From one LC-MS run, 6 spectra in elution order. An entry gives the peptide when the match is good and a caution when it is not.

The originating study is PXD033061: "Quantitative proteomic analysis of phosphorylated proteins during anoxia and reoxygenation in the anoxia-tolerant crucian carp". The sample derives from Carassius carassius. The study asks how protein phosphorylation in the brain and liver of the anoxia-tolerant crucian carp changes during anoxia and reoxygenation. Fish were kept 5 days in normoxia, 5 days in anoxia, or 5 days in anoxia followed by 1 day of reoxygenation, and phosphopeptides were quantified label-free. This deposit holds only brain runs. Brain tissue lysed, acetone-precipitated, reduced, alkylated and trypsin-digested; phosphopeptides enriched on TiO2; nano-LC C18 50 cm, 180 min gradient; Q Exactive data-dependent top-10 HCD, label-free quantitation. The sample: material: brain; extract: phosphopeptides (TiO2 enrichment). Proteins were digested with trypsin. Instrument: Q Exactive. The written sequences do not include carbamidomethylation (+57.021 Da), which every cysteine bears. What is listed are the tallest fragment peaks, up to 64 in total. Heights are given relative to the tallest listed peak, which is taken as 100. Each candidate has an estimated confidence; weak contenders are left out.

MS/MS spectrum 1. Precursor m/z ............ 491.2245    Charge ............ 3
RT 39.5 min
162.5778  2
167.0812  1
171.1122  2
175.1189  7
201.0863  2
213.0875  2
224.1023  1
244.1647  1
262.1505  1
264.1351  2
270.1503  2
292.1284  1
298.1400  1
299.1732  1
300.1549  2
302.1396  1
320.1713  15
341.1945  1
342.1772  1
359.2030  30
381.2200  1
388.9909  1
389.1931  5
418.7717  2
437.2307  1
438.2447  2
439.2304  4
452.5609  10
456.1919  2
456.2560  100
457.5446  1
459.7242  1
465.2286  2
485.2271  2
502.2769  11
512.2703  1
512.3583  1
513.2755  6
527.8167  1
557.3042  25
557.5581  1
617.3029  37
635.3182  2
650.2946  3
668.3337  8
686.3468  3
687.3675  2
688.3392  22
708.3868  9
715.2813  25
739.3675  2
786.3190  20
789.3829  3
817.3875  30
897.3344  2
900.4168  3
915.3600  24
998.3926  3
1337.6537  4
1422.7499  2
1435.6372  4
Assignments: 175.12 = y1; 262.15 = y2; 359.20 = y3; 456.26 = y4; 557.30 = y5; 686.35 = y6; 320.17 = b2; 715.28 = b5; 786.32 = b6; 915.36 = b7; 341.19 = y3-H2O; 342.18 = y3-NH3; 438.24 = y4-H2O; 439.23 = y4-NH3; 270.15 = y5-H2O²⁺; 668.33 = y6-H2O; 739.37 = y7-H2O; 389.19 = b3-H3PO4; 502.28 = b4-H3PO4; 617.30 = b5-H3PO4; 688.34 = b6-H3PO4; 817.39 = b7-H3PO4; 998.39 = b8-H2O; 459.72 = b8-H3PO4²⁺; 201.09 = internal AE; 300.15 = internal LDA
Putative peptide: RYS(ph)LDAETPPSR, high, 99%
Bonds covered: 8 of 11; Residues the ladder does not order: R1-Y2, S3-D5

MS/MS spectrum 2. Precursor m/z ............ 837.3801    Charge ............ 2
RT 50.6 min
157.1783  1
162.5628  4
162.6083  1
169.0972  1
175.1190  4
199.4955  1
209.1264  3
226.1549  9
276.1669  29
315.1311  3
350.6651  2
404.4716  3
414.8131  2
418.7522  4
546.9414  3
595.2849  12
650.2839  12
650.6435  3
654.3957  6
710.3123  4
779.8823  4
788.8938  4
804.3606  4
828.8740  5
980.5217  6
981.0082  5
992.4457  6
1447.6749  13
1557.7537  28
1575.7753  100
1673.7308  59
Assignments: 175.12 = y1; 276.17 = y2; 595.28 = y5; 710.31 = y6; 226.15 = b2; 992.45 = y9-H3PO4; 1447.67 = y14-H3PO4; 209.13 = b2-NH3; 828.87 = p-NH3²⁺
Putative peptide: KPGSTINS(ph)VDFGDTR, fairly high, 85%; else KPGS(ph)TINSVDFGDTR, very low, 5%; else KPGST(ph)INSVDFGDTR, very low, 5%
Too few site-determining ions to place the modification firmly.
Bonds covered: 5 of 14; Residues the ladder does not order: K1-P2, G3-V9, F11-D13

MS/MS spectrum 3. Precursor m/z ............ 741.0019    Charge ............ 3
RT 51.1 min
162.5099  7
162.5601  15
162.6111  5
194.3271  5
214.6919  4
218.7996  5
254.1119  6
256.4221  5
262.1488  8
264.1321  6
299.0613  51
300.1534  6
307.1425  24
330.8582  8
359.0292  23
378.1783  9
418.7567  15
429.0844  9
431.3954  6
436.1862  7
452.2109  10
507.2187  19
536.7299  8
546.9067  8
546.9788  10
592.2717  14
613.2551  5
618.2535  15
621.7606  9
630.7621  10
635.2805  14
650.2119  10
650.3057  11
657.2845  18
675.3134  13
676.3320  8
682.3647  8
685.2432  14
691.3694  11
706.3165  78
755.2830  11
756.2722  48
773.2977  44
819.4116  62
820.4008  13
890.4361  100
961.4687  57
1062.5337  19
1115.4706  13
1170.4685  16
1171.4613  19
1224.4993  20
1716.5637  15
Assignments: 307.14 = y2; 378.18 = y3; 507.22 = y4; 254.11 = y4²⁺; 635.28 = y5; 706.32 = y6; 819.41 = y7; 890.44 = y8; 961.47 = y9; 1062.53 = y10; 676.33 = y13²⁺; 773.30 = b7; 536.73 = b10²⁺; 630.76 = b12²⁺; 618.25 = y5-NH3; 436.19 = b4-H3PO4; 685.24 = b6-NH3; 675.31 = b7-H3PO4; 755.28 = b7-H2O; 756.27 = b7-NH3; 621.76 = b12-H2O²⁺; 657.28 = b13-H2O²⁺; 300.15 = internal PTT
Putative peptide: QHTS(ph)PAAPTTSTAALAQEACK, fairly high, 85%; else QHT(ph)SPAAPTTSTAALAQEACK, very low, 10%
Too few site-determining ions to place the modification firmly.
Bonds covered: 12 of 20; Residues the ladder does not order: Q1-A7, C20-K21

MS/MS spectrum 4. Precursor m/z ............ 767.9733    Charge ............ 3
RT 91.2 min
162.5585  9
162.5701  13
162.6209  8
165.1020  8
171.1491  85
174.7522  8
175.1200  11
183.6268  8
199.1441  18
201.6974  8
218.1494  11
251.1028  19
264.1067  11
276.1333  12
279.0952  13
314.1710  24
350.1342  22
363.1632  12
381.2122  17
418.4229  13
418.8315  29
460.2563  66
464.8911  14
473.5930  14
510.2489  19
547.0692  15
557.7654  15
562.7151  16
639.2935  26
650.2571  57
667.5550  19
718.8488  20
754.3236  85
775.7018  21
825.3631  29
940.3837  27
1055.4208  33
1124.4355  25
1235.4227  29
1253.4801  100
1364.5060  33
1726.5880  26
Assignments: 218.15 = y2; 381.21 = y3; 510.25 = y4; 639.29 = y5; 754.32 = y6; 825.36 = y7; 940.38 = y8; 1055.42 = y9; 199.14 = b2; 314.17 = b3; 1124.44 = y10-H3PO4; 562.72 = y10-H3PO4²⁺; 1253.48 = y11-H3PO4; 171.15 = a2; 251.10 = internal DY-CO; 276.13 = internal QF; 279.10 = internal DY; 350.13 = internal DYA; 363.16 = internal YAQ
Putative peptide: VVDYAQFQES(ph)DDADEEYAK, high, 98%
Bonds covered: 10 of 18; Residues the ladder does not order: Y4-S10, A18-K19

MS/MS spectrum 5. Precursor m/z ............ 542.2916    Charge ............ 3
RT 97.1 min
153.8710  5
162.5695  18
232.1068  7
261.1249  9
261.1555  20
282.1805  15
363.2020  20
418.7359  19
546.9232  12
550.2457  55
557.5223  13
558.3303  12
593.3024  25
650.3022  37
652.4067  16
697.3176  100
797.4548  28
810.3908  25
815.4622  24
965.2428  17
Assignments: 261.16 = y2; 232.11 = y4²⁺; 550.25 = y5; 697.32 = y6; 810.39 = y7; 652.41 = b6; 815.46 = b7; 797.45 = b7-H2O; 282.18 = internal PLA; 558.33 = internal PLALY
Putative peptide: EKPLALYIFSSDNK, fairly high, 90%
Bonds covered: 6 of 13; Residues the ladder does not order: E1-L6, S11-D12, N13-K14

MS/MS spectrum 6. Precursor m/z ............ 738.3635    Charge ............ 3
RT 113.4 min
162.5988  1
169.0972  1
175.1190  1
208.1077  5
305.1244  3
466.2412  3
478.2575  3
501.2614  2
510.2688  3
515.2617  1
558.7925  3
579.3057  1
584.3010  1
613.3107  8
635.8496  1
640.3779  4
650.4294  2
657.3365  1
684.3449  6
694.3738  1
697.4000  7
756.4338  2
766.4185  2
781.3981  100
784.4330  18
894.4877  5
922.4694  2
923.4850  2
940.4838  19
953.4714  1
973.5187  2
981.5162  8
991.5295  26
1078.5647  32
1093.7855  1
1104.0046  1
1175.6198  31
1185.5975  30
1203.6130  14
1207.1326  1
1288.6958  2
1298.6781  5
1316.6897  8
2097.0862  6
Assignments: 175.12 = y1; 466.24 = y4; 613.31 = y5; 684.34 = y6; 781.40 = y7; 894.49 = y8; 981.52 = y9; 1078.56 = y10; 1175.62 = y11; 640.38 = b6; 697.40 = b7; 784.43 = b8; 579.31 = y11-H2O²⁺; 510.27 = b5-NH3; 766.42 = b8-H2O; 940.48 = b10-H3PO4; 756.43 = a8; 169.10 = internal PA
Putative peptide: RPSVSLGSSS(ph)PPSLPAFAGYR, medium, 70%; else RPSVSLGSS(ph)SPPSLPAFAGYR, very low, 25%
Too few site-determining ions to place the modification firmly.